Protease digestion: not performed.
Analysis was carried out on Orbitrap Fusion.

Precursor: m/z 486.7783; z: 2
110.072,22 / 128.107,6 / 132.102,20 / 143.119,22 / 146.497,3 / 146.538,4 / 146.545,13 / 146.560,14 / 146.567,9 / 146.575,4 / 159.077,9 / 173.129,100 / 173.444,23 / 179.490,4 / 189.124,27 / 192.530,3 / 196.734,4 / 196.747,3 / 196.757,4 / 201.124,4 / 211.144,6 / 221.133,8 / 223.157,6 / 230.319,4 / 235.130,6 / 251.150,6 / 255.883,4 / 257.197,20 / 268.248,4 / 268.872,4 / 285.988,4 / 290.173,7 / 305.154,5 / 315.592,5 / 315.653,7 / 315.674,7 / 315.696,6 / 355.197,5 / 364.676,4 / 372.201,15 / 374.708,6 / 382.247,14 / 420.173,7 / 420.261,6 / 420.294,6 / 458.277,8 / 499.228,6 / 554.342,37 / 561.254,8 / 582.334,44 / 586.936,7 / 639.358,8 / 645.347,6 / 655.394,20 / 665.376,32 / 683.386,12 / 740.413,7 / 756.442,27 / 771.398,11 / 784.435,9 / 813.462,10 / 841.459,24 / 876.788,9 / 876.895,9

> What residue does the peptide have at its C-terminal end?
Leucine or isoleucine (L/I).

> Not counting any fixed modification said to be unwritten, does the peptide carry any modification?
None to report.

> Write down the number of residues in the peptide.
The peptide has 9 residues.

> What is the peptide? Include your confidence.
RQSPLTTGL [99%]

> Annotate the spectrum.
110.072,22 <?> / 128.107,6 <?> / 132.102,20 <y1> / 143.119,22 <?> / 146.497,3 <?> / 146.538,4 <?> / 146.545,13 <?> / 146.560,14 <?> / 146.567,9 <?> / 146.575,4 <?> / 159.077,9 <?> / 173.129,100 <?> / 173.444,23 <?> / 179.490,4 <?> / 189.124,27 <y2> / 192.530,3 <?> / 196.734,4 <?> / 196.747,3 <?> / 196.757,4 <?> / 201.124,4 <?> / 211.144,6 <?> / 221.133,8 <?> / 223.157,6 <?> / 230.319,4 <?> / 235.130,6 <b4^2> / 251.150,6 <?> / 255.883,4 <?> / 257.197,20 <?> / 268.248,4 <?> / 268.872,4 <?> / 285.988,4 <?> / 290.173,7 <y3> / 305.154,5 <?> / 315.592,5 <?> / 315.653,7 <?> / 315.674,7 <?> / 315.696,6 <?> / 355.197,5 <?> / 364.676,4 <?> / 372.201,15 <b3> / 374.708,6 <?> / 382.247,14 <?> / 420.173,7 <?> / 420.261,6 <?> / 420.294,6 <?> / 458.277,8 <?> / 499.228,6 <?> / 554.342,37 <a5> / 561.254,8 <?> / 582.334,44 <b5> / 586.936,7 <?> / 639.358,8 <?> / 645.347,6 <?> / 655.394,20 <a6> / 665.376,32 <b6-H2O> / 683.386,12 <b6> / 740.413,7 <?> / 756.442,27 <a7> / 771.398,11 <?> / 784.435,9 <b7> / 813.462,10 <a8> / 841.459,24 <b8> / 876.788,9 <?> / 876.895,9 <?>

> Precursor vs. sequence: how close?
Theory gives m/z 486.7773; the error is then +2.1 ppm.

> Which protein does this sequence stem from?
Myelin regulatory factor (MYRF, Q9Y2G1), residues 840 to 848.

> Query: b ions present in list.
b3, b4, b5, b6, b7 and b8.